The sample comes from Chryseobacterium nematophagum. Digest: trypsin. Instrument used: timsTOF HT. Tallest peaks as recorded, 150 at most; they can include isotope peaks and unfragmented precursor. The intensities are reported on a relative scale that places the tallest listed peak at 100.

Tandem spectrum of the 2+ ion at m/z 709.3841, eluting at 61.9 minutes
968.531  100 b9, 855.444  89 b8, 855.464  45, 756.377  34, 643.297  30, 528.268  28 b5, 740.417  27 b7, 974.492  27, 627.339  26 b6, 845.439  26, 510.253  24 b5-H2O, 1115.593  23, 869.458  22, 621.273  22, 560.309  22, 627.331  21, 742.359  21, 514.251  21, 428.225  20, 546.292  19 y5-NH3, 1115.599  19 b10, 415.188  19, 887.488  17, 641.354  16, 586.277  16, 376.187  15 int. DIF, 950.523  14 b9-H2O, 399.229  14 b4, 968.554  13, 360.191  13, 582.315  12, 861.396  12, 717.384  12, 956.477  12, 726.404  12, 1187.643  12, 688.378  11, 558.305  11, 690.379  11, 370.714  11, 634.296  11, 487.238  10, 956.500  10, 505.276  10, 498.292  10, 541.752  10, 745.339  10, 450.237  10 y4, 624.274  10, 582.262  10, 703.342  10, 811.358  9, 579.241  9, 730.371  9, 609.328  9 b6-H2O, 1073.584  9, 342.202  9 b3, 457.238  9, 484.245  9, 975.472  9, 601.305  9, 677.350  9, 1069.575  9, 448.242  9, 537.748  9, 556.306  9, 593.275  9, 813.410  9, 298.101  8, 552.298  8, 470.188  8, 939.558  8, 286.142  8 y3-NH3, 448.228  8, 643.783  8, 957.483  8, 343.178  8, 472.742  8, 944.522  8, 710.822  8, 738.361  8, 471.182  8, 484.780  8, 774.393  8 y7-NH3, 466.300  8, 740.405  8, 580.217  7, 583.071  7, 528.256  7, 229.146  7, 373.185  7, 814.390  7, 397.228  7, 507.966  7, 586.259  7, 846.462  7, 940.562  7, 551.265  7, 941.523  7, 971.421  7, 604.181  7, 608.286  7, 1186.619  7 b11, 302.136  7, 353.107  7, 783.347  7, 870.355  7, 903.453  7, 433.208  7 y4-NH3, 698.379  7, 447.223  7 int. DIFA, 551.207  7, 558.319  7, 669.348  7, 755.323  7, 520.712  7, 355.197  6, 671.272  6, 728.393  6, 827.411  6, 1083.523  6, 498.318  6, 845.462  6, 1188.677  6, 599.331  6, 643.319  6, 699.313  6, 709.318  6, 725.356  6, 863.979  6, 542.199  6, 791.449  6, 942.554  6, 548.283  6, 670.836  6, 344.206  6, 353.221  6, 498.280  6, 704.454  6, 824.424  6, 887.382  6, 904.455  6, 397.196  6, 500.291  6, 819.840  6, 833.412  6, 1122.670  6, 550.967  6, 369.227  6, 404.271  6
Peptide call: LVEGEVIDIFAVN, probability 99%
PTMs: none | Elemental formula: C65H104N14O21 | Mass error: +2.5 ppm | Matched intensity: 25% | Backbone bonds with an ion: 9 of 12 | Protein match: Large ribosomal subunit protein uL23 (rplW, A0A3M7TB98) | Residues: 84-96 | Protein's organism: Chryseobacterium nematophagum | Observed mass: 1416.754 Da | Stretches of unproven order: L1-E3, V12-N13